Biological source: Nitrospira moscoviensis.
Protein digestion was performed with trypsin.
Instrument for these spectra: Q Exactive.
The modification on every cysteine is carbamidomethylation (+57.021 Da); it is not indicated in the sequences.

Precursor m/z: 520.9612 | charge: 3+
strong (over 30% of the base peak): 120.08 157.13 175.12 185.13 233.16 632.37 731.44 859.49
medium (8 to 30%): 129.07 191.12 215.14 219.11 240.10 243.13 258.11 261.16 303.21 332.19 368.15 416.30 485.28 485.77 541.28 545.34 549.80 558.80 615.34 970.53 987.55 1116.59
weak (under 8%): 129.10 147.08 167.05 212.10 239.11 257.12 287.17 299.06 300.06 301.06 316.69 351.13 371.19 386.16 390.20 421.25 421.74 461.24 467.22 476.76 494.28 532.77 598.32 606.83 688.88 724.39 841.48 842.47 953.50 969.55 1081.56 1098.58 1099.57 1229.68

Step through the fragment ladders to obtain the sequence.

The neutral mass calculated from the precursor m/z 520.9612 and charge 3+ is 1559.862 Da.

y series, read from the C-terminus, starting from water plus a proton (19.018):
y1 175.12: +156.10 = R
y2 303.21: +128.09 = K
y3 416.30: +113.09 = L/I
y4 545.34: +129.04 = E
y5 632.37: +87.03 = S
y6 731.44: +99.07 = V
y7 859.49: +128.05 = Q
y8 987.55: +128.06 = Q
y9 1116.59: +129.04 = E
y10 1229.68: +113.09 = L/I
From the final y ion to the whole peptide (MH+): 331.19 = a gap, not read here

Start at 1.007 (a proton) and follow the b series from the N-terminus:
b2 185.13: +184.12 = a gap, perhaps A + L/I
b3 332.19: +147.06 = F

Reading, N- to C-terminus: [184.12]FLEQQVSELKR (unresolved stretches are given as masses). L is written for L/I.

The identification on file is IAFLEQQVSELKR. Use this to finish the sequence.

IA accounts for the 184.12 gap (calc. 184.121).
Peptide mass: 1559.867 Da (calculated).

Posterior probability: 99%
Fragment ions: 175.12 y1 +R, 303.21 y2 +K, 416.30 y3 +L, 545.34 y4 +E, 632.37 y5 +S, 316.69 y5 2+, 731.44 y6 +V, 859.49 y7 +Q, 987.55 y8 +Q, 494.28 y8 2+, 1116.59 y9 +E, 558.80 y9 2+, 1229.68 y10 +L, 615.34 y10 2+, 688.88 y11 2+ +F, 724.39 y12 2+ +A, 185.13 b2 +IA, 332.19 b3 +F, 841.48 y7-H2O, 842.47 y7-NH3, 421.25 y7-H2O 2+, 421.74 y7-NH3 2+, 969.55 y8-H2O, 970.53 y8-NH3, 485.28 y8-H2O 2+, 485.77 y8-NH3 2+, 1098.58 y9-H2O, 1099.57 y9-NH3, 549.80 y9-H2O 2+, 606.83 y10-NH3 2+, 157.13 a2, 191.12 internal AF-CO, 215.14 internal LE-CO, 219.11 internal AF, 233.16 internal FL-CO, 240.10 internal EQ-H2O, 243.13 internal LE, 257.12 internal QQ, 258.11 internal EQ, 261.16 internal FL, 368.15 internal EQQ-H2O, 371.19 internal LEQ, 386.16 internal EQQ, 390.20 internal FLE, 461.24 internal AFLE, 120.08 immonium F